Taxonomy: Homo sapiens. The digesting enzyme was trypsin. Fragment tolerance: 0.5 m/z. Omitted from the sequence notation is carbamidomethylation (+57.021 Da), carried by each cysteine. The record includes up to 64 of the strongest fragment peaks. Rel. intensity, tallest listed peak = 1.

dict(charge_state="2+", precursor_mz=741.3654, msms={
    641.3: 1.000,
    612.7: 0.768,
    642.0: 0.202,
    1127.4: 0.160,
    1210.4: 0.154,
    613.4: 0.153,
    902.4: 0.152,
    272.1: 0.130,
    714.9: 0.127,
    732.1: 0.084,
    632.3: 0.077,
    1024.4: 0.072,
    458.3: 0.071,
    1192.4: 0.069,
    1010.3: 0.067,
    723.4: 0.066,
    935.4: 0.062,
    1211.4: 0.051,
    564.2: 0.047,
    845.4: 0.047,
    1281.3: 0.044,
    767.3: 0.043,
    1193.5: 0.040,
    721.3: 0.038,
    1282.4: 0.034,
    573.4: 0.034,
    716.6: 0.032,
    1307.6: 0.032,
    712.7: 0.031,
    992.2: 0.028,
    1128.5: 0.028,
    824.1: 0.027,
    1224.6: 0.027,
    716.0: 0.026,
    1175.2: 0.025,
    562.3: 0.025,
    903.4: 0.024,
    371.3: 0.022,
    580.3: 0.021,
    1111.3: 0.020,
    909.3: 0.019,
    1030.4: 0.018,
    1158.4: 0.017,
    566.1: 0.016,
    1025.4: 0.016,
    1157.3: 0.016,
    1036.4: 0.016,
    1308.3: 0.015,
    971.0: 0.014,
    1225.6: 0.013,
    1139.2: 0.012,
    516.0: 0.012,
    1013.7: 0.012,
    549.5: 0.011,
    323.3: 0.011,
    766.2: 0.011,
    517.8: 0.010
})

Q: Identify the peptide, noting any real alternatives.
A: SLGPPQGEE[Methyl]DSVPR
Probability correct: 85%

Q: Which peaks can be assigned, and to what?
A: y(2) at 272.1 | y(3) at 371.3 | y(4) at 458.3 | y(5) at 573.4 | y(7) at 845.4 | y(8) at 902.4 | y(10) at 1127.4 | y(10)^2 at 564.2 | y(11) at 1224.6 | y(11)^2 at 612.7 | y(12)^2 at 641.3 | b(6) at 580.3 | b(10) at 1024.4 | b(12) at 1210.4 | b(13) at 1307.6 | b(6)-18 at 562.3 | b(12)-18 at 1192.4 | precursor-18^2 at 732.1 | y(8) isotope at 903.4 | b(10) isotope at 1025.4 | y(10) isotope at 1128.5 | b(12) isotope at 1211.4 | y(11) isotope at 1225.6

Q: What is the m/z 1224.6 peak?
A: Peak at m/z 1224.6, assigned y(11): the last 11 residues (PPQGEEDSVPR), charge 1+.